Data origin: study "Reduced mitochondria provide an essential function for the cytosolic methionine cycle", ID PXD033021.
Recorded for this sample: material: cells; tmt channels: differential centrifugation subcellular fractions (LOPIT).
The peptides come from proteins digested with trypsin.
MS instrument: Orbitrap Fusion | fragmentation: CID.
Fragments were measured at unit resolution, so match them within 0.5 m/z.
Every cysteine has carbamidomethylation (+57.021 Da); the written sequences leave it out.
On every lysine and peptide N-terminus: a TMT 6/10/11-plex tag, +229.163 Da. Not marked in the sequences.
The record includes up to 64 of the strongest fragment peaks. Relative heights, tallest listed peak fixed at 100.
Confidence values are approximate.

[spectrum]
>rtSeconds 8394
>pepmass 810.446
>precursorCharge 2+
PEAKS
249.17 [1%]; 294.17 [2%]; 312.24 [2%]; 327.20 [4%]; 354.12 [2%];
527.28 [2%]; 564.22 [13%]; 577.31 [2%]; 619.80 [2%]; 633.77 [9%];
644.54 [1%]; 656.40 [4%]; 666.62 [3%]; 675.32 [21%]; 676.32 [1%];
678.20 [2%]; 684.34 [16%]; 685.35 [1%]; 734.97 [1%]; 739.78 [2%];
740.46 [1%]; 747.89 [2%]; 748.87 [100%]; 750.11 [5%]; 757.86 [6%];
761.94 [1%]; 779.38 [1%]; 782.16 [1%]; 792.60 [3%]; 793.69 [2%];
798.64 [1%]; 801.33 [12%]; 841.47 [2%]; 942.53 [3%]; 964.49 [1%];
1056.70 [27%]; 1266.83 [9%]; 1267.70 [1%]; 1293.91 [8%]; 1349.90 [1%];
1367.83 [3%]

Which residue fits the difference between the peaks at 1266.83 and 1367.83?
gap=101.00; residue=threonine (T); residue mass=101.05

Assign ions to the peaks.
y3	354.12
y5	564.22
y6	678.20
b3	527.28
b4	656.40
b6	841.47
b7	942.53
b8	1056.70
b10	1266.83
b11	1367.83
precursor-18^2	801.33
b10+i	1267.70

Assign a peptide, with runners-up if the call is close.
LALEGQTNPITFS
Estimated confidence: 99%

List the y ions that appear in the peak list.
y3, y5 and y6.

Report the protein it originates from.
NTF2-related export protein (PAPYR_9202, A0ABQ8UG37), residues 101 to 113.

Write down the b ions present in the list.
b3, b4, b6, b7, b8, b10 and b11.

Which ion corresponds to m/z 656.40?
m/z 656.40 = b4; the first 4 residues (LALE), charge 1+.